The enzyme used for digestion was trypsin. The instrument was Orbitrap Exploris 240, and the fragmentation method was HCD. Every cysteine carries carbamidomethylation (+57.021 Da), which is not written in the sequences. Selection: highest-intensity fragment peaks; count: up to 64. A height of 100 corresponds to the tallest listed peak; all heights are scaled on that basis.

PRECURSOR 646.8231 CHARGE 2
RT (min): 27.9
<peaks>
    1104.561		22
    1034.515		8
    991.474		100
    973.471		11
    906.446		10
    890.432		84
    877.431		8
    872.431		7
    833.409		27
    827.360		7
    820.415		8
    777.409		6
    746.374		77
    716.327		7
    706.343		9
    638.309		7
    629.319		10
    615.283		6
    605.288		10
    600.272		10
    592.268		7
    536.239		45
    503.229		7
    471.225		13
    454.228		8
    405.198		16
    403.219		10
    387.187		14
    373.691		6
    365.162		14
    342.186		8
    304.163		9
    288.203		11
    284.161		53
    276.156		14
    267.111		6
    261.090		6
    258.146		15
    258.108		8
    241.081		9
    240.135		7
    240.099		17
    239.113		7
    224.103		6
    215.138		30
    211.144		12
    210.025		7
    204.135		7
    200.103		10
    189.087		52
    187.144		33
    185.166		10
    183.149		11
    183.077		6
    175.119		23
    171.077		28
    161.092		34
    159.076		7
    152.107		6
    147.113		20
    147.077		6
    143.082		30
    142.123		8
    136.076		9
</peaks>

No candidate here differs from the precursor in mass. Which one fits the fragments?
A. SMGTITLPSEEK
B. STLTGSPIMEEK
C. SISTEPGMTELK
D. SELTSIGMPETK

B
Matches (b and y ions) = 3 for A, 12 for B, 1 for C and 2 for D.

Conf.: very strong, 99%
Fragment ions: 147.11 -> y1, 276.16 -> y2, 405.20 -> y3, 536.24 -> y4, 746.37 -> y6, 373.69 -> y6^2, 833.41 -> y7, 890.43 -> y8, 991.47 -> y9, 1104.56 -> y10, 189.09 -> b2, 403.22 -> b4, 258.15 -> y2-H2O, 387.19 -> y3-H2O, 973.47 -> y9-H2O, 171.08 -> b2-H2O, 284.16 -> b3-H2O, 161.09 -> a2, 638.31 -> precursor-NH3^2, 159.08 -> int TG, 183.15 -> int PI-CO, 187.14 -> int TL-CO, 211.14 -> int PI, 215.14 -> int TL, 261.09 -> int ME, 342.19 -> int PIM, 471.23 -> int PIME, 600.27 -> int PIMEE